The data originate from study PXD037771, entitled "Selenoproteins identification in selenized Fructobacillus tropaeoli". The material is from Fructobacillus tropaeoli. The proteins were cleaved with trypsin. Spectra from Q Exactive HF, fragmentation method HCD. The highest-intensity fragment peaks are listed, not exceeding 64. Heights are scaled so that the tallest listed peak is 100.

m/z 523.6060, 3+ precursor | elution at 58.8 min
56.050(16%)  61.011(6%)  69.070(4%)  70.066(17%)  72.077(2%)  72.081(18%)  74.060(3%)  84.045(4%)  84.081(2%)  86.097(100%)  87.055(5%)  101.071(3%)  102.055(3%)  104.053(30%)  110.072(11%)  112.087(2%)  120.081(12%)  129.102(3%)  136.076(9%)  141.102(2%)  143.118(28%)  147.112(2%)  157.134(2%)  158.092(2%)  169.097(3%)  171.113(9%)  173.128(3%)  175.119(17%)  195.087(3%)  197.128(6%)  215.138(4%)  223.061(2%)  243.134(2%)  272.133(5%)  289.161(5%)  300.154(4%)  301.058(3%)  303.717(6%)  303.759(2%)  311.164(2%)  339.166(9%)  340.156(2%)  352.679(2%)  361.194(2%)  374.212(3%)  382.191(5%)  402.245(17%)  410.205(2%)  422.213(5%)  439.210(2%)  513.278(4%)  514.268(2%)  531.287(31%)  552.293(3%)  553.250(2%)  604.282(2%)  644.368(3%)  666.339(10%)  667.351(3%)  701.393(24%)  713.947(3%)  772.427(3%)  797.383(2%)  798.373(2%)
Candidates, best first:
1) LMHGLNMAGIELNR - 0.99
Molecular formula: C66H113N21O19S2 | Share of listed intensity explained: 68% | Bonds covered: 11 of 13 | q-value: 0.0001 | Source protein: Large ribosomal subunit protein bL20 (rplT, A0A3F3H048) | Protein positions: 78-91 | Species: Fructobacillus tropaeoli | Observed mass: 1567.796 Da
Explained peaks: 175.119 (y1), 289.161 (y2), 402.245 (y3), 531.287 (y4), 644.368 (y5), 701.393 (y6), 772.427 (y7), 382.191 (b3), 439.210 (b4), 552.293 (b5), 666.339 (b6), 797.383 (b7), 158.092 (y1-NH3), 272.133 (y2-NH3), 513.278 (y4-H2O), 514.268 (y4-NH3), 143.118 (internal-GL-CO), 171.113 (internal-GL), 195.087 (internal-HG), 215.138 (internal-IE-CO), 243.134 (internal-IE), 300.154 (internal-GIE), 422.213 (internal-HGLN), 84.045 (immonium E-H2O), 86.097 (immonium L/I), 87.055 (immonium N), 102.055 (immonium E), 104.053 (immonium M), 110.072 (immonium H), 112.087 (immonium R-NH3)